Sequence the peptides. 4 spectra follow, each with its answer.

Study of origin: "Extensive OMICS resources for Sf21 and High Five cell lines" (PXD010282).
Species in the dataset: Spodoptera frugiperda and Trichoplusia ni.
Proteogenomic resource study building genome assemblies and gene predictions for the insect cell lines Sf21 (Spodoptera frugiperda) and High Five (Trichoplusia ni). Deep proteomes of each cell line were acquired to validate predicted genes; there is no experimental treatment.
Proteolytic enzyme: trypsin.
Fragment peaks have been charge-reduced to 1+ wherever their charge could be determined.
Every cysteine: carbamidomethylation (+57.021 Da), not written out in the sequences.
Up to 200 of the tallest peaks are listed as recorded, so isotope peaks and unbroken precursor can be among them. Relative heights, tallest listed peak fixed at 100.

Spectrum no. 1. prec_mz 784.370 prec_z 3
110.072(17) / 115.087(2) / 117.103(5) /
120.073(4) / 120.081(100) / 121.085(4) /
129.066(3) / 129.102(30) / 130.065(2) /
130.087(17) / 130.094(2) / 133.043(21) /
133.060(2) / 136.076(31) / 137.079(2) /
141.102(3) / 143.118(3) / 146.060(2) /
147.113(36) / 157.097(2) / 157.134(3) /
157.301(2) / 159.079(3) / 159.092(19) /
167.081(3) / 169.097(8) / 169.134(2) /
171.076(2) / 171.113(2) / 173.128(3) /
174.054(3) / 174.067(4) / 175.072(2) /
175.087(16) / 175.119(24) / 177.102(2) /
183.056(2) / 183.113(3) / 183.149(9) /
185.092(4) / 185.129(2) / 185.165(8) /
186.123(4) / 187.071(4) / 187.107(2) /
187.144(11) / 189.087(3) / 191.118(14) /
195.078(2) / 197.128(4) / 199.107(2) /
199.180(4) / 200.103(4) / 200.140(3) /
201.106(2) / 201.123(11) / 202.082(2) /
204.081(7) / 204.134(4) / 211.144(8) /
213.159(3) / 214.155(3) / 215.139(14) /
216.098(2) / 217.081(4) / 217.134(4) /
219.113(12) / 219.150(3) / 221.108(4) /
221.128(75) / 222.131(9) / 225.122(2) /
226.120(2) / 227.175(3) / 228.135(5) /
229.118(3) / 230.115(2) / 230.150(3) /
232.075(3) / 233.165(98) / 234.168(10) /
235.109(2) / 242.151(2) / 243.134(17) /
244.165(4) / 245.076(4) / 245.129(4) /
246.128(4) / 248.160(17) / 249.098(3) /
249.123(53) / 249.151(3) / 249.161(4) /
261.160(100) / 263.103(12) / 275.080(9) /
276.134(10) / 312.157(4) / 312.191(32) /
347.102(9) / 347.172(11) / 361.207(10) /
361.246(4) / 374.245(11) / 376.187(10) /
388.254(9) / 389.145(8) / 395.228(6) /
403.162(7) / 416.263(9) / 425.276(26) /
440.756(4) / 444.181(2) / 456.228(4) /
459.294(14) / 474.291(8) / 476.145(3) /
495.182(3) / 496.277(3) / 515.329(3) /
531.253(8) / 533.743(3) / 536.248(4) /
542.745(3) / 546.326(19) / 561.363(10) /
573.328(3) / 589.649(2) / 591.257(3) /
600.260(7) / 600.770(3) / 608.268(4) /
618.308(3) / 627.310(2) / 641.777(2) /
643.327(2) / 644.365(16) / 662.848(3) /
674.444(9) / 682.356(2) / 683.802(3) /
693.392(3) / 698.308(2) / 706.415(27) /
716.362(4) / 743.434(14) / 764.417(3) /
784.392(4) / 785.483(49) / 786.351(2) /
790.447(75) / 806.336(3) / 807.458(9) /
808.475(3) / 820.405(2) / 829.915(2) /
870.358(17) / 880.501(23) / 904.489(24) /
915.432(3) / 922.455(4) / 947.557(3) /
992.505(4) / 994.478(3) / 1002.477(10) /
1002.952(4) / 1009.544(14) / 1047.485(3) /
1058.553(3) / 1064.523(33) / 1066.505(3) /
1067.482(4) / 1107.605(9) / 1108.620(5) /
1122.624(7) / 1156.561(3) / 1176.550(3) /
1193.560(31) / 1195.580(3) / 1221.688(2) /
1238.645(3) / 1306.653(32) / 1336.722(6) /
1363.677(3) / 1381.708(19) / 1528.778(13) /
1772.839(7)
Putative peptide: TFVCADEFGSDLEHVEVLQR
Confidence in the match: near certain
PTMs: only the fixed ones | Matched intensity: 23% | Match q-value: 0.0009 | Neutral mass: 2350.088 Da | Peptide ends: one end was not made by the enzyme | Residues the ladder does not order: T1-F2, V3-C4, D6-E7, S10-D11, H14-E16, L18-Q19
Matched peaks: 120.081 immonium F, 221.128 a2, 249.123 b2, 175.119 y1, 880.501 y7, 133.043 immonium C(cam), 1381.708 y12, 110.072 immonium H, 1009.544 y8, 1528.778 y13, 416.263 y3, 347.102 internal CAD, 222.131 a2 isotope, 1122.624 y9, 1772.839 y15, 121.085 immonium F isotope, 440.756 y7^2, 922.455 y16^2, 662.848 y11^2, 515.329 y4, 476.145 internal CADE, 820.405 y14-H2O^2, 682.356 y12-H2O^2

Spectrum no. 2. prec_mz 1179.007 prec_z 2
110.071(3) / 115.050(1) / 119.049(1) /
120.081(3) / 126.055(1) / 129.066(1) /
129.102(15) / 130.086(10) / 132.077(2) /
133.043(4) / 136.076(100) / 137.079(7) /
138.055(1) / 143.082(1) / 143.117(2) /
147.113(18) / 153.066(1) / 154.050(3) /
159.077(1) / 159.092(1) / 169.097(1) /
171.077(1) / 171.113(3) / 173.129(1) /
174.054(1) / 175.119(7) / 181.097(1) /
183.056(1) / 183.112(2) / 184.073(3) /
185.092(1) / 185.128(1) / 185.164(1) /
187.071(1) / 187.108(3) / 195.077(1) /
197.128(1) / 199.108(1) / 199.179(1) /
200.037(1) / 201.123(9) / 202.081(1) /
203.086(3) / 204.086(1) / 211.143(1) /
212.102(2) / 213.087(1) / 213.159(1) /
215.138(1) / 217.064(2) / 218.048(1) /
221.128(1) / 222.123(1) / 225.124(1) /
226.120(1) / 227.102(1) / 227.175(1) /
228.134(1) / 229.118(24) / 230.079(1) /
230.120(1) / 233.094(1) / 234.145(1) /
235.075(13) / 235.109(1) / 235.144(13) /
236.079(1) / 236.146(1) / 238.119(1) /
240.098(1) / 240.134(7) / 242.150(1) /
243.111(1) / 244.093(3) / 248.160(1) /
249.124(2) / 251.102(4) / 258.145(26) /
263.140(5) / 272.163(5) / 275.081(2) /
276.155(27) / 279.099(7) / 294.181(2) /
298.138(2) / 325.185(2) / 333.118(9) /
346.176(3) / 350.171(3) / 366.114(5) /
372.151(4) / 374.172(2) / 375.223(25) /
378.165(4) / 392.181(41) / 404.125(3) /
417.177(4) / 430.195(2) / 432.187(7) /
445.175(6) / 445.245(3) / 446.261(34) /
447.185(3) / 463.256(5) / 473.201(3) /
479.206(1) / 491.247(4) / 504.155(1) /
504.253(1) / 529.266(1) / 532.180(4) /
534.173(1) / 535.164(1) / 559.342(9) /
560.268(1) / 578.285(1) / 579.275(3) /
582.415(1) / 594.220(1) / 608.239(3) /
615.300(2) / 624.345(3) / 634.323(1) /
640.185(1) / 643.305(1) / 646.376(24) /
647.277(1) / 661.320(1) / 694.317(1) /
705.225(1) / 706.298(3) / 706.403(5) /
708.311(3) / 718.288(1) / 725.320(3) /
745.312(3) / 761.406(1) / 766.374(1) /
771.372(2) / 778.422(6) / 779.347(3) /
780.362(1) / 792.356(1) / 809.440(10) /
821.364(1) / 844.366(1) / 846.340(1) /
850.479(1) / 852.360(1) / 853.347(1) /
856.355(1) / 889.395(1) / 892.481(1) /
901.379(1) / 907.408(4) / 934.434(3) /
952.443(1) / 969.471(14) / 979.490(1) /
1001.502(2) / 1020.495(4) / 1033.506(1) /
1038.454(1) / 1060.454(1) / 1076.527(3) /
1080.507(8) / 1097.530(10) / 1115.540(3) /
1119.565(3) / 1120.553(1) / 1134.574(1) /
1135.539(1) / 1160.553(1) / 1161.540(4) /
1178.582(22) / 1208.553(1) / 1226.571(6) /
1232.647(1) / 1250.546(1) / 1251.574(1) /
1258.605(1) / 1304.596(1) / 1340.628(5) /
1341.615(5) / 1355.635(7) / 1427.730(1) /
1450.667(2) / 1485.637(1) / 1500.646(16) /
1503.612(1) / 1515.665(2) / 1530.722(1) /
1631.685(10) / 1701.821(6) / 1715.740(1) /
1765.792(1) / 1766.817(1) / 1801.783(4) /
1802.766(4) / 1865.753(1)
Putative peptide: LDYVSM[Oxidation]MCNEQCYSLAVEK as its M+1 isotope
Confidence in the match: near certain
PTMs: oxidation on M6 | Matched intensity: 67% | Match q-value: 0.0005 | Neutral mass: 2355.999 Da (M+1 peak) | Residues the ladder does not order: L1-D2, C8-N9
Matched peaks: 136.076 immonium Y, 392.181 b3, 446.261 y4, 276.155 y2, 258.145 y2-H2O, 375.223 y3, 646.376 y6, 229.118 b2, 147.113 y1, 1500.646 y12, 129.102 y1-H2O, 969.471 y8, 235.144 internal YV-CO, 235.075 internal SM[Oxidation], 1631.685 y13, 809.440 y7, 1097.530 y9, 130.086 y1-NH3, 559.342 y5, 201.123 a2, 1080.507 y9-NH3, 279.099 internal DY, 137.079 immonium Y isotope, 1226.571 y10, 366.114 internal SM[Oxidation]M, 463.256 a4, 272.163 internal SLA, 263.140 internal YV, 133.043 immonium C(cam), 251.102 internal YS, 491.247 b4, 532.180 internal CNEQ, 378.165 internal DYV, 372.151 internal NEQ, 350.171 internal YVS, 187.108 internal VS, 725.320 b6, 171.113 internal AV, 404.125 internal CNE, 244.093 internal NE, 217.064 internal SM[Oxidation]-H2O, 275.081 internal CN, 143.117 internal AV-CO, 374.172 b3-H2O, 236.146 internal YV-CO isotope, 578.285 b5, 1865.753 y15, 169.097 internal VS-H2O, 230.120 b2 isotope, 560.268 b5-H2O, 661.320 b6-CH4SO, 792.356 b7-CH4SO, 535.164 internal MCNE, 856.355 b7, 1208.553 y10-H2O, 185.128 internal LA, 952.443 y8-NH3, 236.079 internal SM[Oxidation] isotope

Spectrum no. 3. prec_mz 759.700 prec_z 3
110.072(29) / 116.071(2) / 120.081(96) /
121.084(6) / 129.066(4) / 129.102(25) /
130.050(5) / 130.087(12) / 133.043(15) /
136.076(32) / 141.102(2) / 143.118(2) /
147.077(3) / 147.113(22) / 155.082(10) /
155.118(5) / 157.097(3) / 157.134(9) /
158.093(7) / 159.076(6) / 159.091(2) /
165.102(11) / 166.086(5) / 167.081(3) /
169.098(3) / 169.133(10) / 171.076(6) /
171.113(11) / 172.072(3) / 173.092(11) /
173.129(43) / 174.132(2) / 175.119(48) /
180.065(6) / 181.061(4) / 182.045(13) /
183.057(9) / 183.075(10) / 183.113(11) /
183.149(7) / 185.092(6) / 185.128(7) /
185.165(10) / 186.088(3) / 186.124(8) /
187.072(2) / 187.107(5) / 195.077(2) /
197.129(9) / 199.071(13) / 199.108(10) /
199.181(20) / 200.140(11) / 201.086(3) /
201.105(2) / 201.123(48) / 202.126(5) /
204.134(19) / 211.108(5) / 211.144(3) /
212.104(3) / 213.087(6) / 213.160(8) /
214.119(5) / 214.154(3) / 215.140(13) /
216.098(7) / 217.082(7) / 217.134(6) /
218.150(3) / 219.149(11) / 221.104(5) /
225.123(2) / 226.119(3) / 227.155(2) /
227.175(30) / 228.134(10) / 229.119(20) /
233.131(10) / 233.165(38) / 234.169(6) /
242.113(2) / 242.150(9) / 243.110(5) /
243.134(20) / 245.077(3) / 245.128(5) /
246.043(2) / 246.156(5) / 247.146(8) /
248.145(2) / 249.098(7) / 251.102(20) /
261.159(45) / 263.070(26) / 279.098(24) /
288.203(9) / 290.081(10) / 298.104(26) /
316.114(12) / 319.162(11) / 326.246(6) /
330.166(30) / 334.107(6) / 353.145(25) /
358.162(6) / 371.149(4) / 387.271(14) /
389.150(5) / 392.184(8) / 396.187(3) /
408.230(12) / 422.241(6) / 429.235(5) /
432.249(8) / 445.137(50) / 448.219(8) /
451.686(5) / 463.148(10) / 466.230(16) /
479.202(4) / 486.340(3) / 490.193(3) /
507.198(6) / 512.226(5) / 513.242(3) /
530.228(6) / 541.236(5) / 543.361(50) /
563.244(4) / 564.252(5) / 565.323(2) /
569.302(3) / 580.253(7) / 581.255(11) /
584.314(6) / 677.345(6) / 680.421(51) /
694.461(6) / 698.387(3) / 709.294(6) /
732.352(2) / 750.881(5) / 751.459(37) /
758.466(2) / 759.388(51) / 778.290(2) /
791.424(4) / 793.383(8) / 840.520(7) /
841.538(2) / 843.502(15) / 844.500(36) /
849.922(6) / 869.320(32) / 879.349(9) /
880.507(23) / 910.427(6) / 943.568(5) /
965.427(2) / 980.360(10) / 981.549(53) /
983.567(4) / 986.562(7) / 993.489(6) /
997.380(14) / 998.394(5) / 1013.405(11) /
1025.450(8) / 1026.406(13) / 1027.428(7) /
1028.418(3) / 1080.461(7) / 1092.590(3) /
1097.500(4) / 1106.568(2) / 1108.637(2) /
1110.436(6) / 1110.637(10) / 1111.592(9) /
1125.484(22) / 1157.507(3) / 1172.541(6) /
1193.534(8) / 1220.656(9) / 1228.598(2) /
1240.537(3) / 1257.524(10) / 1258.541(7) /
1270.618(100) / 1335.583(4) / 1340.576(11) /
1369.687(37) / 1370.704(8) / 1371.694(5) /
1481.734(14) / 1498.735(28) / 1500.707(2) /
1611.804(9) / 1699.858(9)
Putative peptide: EADM[Oxidation]ISIEVCETEAHGVVLR as its M+3 isotope
Confidence in the match: near certain
PTMs: oxidation on M4 | Matched intensity: 30% | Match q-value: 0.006 | Neutral mass: 2276.078 Da (M+3 peak) | Residues the ladder does not order: E1-A2, C10-E11
Matched peaks: 1270.618 y11, 981.549 y9, 680.421 y6, 543.361 y5, 445.137 b4-H2O, 175.119 y1, 1369.687 y12, 751.459 y7, 330.166 internal SIE, 110.072 immonium H, 1498.735 y13, 298.104 b3-H2O, 880.507 y8, 133.043 immonium C(cam), 387.271 y3, 316.114 b3, 173.092 a2, 183.075 b2-H2O, 463.148 b4, 288.203 y2, 1611.804 y14, 158.093 y1-NH3, 334.107 internal ADM[Oxidation], 849.922 y15^2, 389.150 internal EVC, 429.235 internal SIEV, 490.193 internal VCET, 486.340 y4, 201.086 b2, 1092.590 y10-H2O

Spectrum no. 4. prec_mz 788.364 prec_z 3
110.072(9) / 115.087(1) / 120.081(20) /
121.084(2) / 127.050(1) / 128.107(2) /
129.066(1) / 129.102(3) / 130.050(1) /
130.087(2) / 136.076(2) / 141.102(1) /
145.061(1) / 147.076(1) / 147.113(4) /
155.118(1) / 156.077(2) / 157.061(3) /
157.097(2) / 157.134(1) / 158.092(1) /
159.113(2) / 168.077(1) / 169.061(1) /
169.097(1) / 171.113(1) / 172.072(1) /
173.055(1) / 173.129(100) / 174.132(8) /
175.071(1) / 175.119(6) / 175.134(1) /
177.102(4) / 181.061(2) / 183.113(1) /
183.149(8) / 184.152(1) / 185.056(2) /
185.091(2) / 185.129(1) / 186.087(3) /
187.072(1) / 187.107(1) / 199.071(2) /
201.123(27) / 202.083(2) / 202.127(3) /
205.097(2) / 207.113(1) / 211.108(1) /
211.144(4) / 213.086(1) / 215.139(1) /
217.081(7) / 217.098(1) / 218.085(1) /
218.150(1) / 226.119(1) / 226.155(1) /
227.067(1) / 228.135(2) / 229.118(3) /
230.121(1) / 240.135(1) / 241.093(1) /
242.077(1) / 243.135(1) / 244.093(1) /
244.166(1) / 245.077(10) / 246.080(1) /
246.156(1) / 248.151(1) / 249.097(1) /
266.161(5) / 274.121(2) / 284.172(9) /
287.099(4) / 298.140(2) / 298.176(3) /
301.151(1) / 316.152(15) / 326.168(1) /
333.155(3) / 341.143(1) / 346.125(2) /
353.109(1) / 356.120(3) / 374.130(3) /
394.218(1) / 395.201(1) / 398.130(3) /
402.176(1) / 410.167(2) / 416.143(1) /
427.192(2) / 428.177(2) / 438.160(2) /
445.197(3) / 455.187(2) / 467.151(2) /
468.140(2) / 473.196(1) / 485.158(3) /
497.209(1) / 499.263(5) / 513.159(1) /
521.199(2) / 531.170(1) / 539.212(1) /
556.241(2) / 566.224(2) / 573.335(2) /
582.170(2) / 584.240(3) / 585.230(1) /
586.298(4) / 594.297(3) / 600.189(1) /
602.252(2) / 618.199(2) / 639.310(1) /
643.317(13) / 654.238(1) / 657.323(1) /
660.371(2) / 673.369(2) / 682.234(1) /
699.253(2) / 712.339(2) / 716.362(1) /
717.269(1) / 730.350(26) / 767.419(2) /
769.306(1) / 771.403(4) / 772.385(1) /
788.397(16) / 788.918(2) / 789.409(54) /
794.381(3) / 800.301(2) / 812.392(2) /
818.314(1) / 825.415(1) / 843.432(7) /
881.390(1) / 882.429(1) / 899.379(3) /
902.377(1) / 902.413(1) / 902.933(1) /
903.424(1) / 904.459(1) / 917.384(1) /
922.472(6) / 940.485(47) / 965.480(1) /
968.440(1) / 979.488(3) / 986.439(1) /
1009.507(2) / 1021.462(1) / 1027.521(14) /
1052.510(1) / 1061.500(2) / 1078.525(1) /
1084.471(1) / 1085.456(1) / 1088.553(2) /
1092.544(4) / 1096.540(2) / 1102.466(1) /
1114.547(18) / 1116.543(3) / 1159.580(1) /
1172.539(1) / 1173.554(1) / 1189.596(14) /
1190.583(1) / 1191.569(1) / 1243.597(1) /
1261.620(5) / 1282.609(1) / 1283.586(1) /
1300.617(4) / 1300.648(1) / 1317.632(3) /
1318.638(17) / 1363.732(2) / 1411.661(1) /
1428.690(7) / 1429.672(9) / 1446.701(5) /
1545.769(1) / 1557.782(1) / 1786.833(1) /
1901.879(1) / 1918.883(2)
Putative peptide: SLDEN[Deamidated]GNSVQGFSSPLSGSSQHK
Confidence in the match: very likely
Runners-up: SLDENGN[Deamidated]SVQGFSSPLSGSSQHK [long shot]
The doubt is over which residue is modified.
PTMs: deamidation on N5 | Matched intensity: 67% | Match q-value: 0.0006 | Neutral mass: 2362.070 Da | Residues the ladder does not order: S1-L2, N5-S8, S20-Q21
Matched peaks for the leading candidate: 173.129 a2, 940.485 y9, 201.123 b2, 730.350 y7, 120.081 immonium F, 1114.547 y11, 1318.638 y13, 316.152 b3, 1027.521 y10, 643.317 y6, 245.077 internal DE, 110.072 immonium H, 284.172 y2, 1429.672 y14-NH3, 174.132 a2 isotope, 183.149 internal PL-CO, 1428.690 y14-H2O, 217.081 internal DE-CO, 843.432 y8, 922.472 y9-H2O, 1446.701 y14, 266.161 y2-H2O, 1261.620 y12, 499.263 y4, 287.099 internal N[Deamidated]GN, 147.113 y1, 586.298 y5, 1300.617 y13-H2O, 211.144 internal PL, 177.102 internal GF-CO, 129.102 y1-H2O, 229.118 internal LD, 445.197 b4, 202.127 b2 isotope, 374.130 internal N[Deamidated]GNS, 333.155 internal QGF, 186.087 internal QG, 899.379 b9-H2O, 298.176 internal SPL, 157.061 internal SS-H2O, 185.091 internal SP, 1918.883 y19, 1009.507 y10-H2O, 130.087 y1-NH3, 712.339 y7-H2O, 228.135 internal VQ, 1096.540 y11-H2O, 800.301 b8-H2O, 202.083 internal NS, 205.097 internal GF, 157.097 internal SP-CO, 121.084 immonium F isotope, 298.140 b3-H2O, 159.113 internal SV-CO, 187.107 internal SV, 1545.769 y15, 818.314 b8, 416.143 internal EN[Deamidated]GN, 301.151 internal NSV, 1901.879 y19-NH3, 394.218 y3-H2O, 395.201 y3-NH3, 246.080 internal DE isotope, 145.061 internal SG, 1786.833 y18-NH3, 158.092 internal QG-CO, 183.113 b2-H2O, 825.415 y8-H2O, 227.067 internal DE-H2O, 184.152 internal PL-CO isotope, 175.134 a2 2nd isotope, 917.384 b9, 218.085 internal DE-CO isotope, 173.055 internal N[Deamidated]G, 1102.466 b11, 127.050 internal SG-H2O, 147.076 internal SS-CO, 175.071 internal SS, 172.072 internal GN, 169.097 internal SV-H2O, 1243.597 y12-H2O, 230.121 internal LD isotope